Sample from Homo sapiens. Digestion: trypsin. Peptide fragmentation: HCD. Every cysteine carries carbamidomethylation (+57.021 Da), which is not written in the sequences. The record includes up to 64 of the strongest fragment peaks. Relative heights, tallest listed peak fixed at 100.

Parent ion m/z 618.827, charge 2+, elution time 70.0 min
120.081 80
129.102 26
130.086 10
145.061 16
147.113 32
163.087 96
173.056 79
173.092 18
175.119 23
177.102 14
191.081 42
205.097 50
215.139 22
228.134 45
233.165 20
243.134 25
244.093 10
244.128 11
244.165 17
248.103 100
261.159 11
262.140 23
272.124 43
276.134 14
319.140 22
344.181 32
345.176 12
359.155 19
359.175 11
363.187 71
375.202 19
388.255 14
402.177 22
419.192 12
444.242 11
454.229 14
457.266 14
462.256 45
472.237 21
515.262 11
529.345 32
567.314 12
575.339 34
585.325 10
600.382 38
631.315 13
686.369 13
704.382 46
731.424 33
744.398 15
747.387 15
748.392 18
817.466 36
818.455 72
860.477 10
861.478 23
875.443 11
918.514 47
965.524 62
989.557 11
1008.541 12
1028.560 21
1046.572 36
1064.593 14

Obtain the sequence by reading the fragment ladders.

The precursor has m/z 618.827 and charge 2+, which gives a neutral mass of 1235.639 Da.

y series, C-terminal end first, starting from the mass of water plus a proton (19.018):
y1 147.113: +128.095 = K
y2 262.140: +115.027 = D
y3 363.187: +101.047 = T
y4 462.256: +99.069 = V
y5 575.339: +113.083 = L/I
y6 704.382: +129.043 = E
y7 817.466: +113.084 = L/I
y8 918.514: +101.048 = T
y9 989.557: +71.043 = A
y10 1046.572: +57.015 = G
MH+ exceeds the last y ion by 190.07, corresponding to F with the terminal +43.01

b series, N-terminal residue first, counted from a proton (1.007):
b1 191.081: +190.074 = F with the terminal +43.01
b2 248.103: +57.022 = G
b3 319.140: +71.037 = A

Peptide: [Carbamyl]-FGATLEIVTDK | calculated mass: 1235.640 Da. Note that the steps do not separate L from I.

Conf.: high
Ion assignments: 120.081: immonium F, 129.102: y_1-H2O+, 130.086: y_1-NH3+, 147.113: y_1+, 163.087: a_1+, 173.092: internal AT, 191.081: b_1+, 215.139: internal TL, 243.134: internal LE, 244.128: y_2-H2O+, 248.103: b_2+, 262.140: y_2+, 319.140: b_3+, 344.181: y_6-NH3++, 345.176: y_3-H2O+, 363.187: y_3+, 402.177: b_4-H2O+, 444.242: y_4-H2O+, 457.266: internal TLEI, 462.256: y_4+, 515.262: b_5-H2O+, 575.339: y_5+, 686.369: y_6-H2O+, 704.382: y_6+, 817.466: y_7+, 918.514: y_8+, 989.557: y_9+, 1028.560: y_10-H2O+, 1046.572: y_10+